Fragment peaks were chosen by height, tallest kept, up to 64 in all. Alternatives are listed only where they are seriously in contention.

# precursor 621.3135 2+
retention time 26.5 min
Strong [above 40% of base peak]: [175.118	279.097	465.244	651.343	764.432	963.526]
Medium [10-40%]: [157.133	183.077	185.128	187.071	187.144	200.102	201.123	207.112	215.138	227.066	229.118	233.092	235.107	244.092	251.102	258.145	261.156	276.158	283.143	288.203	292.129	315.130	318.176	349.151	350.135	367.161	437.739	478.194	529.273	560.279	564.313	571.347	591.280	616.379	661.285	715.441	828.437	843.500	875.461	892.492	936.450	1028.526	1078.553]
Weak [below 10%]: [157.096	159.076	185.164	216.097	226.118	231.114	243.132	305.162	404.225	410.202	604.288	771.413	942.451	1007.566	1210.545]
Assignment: YDAQISVFGNK (prob. 0.99)
PTMs: none; Precursor mass error: +2.9 ppm; Bond coverage: 9 of 10; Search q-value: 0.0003; Order not fixed by the main ion series: N10-K11
Assigned peaks:
ion	m/z
y6	651.34
b2	279.10
y7	764.43
y4	465.24
y9	963.53
a2	251.10
AQ internal	200.10
y10	1078.55
b3	350.14
y8	892.49
y8-NH3	875.46
y3	318.18
b4	478.19
y2	261.16
IS internal	201.12
y5	564.31
DAQ internal	315.13
b5	591.28
b6-NH3	661.29
DA internal	187.07
y8-H2O++	437.74
DA-CO internal	159.08

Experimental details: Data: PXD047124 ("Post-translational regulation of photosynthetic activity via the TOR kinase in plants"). Sample species: Nicotiana benthamiana. Agroinfiltrated leaves; biotin-labelled proteins enriched on streptavidin beads, or GFP-fusions immunoprecipitated with anti-GFP nanobody beads; on-bead or S-trap trypsin digestion; C18 nanoLC, Q Exactive Plus positive mode, top-10 DDA. Sample details: material: leaf; treatment: biotin labelling; time: 30 min; extract: streptavidin enrichment of biotinylated proteins. Digested with trypsin. Fragmentation was done with HCD.